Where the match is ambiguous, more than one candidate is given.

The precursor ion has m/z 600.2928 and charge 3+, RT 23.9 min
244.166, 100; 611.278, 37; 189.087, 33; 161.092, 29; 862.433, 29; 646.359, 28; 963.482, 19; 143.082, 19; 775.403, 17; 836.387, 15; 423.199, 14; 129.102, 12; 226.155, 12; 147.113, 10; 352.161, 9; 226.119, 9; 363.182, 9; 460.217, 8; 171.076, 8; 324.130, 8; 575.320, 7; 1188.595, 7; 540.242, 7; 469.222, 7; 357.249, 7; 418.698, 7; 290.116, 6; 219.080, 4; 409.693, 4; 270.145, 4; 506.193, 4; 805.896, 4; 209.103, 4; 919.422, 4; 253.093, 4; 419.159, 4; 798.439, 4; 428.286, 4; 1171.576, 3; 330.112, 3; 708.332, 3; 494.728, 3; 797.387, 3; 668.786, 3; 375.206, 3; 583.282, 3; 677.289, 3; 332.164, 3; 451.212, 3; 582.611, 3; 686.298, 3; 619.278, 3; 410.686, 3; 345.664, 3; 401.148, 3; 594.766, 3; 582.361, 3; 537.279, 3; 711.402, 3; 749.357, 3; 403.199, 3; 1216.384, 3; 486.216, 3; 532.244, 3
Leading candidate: STVDHAPQTSEAM[+15.9949]AIPK
ID confidence: 99%
Formula: C75H123N21O28S; Theoretical neutral mass: 1797.8567 Da; Error: -0.1 ppm; Backbone bonds with an ion: 13 of 16; Source protein: 47 kD protein (slr0609, P74756); Residues: 2-18; Residues the ladder does not order: S1-T2, V3-H5
Fragment ions: y1-H2O = 129.102 | y1 = 147.113 | a2 = 161.092 | b2-H2O = 171.076 | b2 = 189.087 | internal HA = 209.103 | internal AM[+15.9949] = 219.080 | internal PQ = 226.119 | y2-H2O = 226.155 | y2 = 244.166 | internal DH = 253.093 | b3-H2O = 270.145 | internal AM[+15.9949]A = 290.116 | internal DHA = 324.130 | internal M[+15.9949]AI = 332.164 | b7-H2O++ = 345.664 | internal VDH = 352.161 | y3 = 357.249 | internal AM[+15.9949]AI = 403.199 | b8-H2O++ = 409.693 | b8++ = 418.698 | internal EAM[+15.9949]A = 419.159 | internal VDHA = 423.199 | y4 = 428.286 | b9-H2O++ = 460.217 | b9++ = 469.222 | b5 = 540.242 | y5 = 575.320 | y6-CH4SO = 582.361 | a6 = 583.282 | b6 = 611.278 | y6 = 646.359 | b13-H2O++ = 677.289 | b13++ = 686.298 | b7 = 708.332 | y7-CH4SO = 711.402 | y7 = 775.403 | y15-NH3++ = 797.387 | y8-CH4SO = 798.439 | y15++ = 805.896 | b8 = 836.387 | y8 = 862.433 | b9-H2O = 919.422 | y9 = 963.482 | y11-NH3 = 1171.576 | y11 = 1188.595

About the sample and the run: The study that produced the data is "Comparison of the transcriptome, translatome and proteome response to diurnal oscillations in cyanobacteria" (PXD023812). Taxonomy: Synechocystis sp. PCC 6803 substr. GT-I. Recorded for this sample: strain: PCC 6803 substrain GT-I; material: cells; medium: BG-11; setting: turbidostat photobioreactor, artificial day-night light regime, 7% CO2. Proteins were subjected to digestion with trypsin. The instrument in this experiment was Q Exactive HF; ions were fragmented by HCD.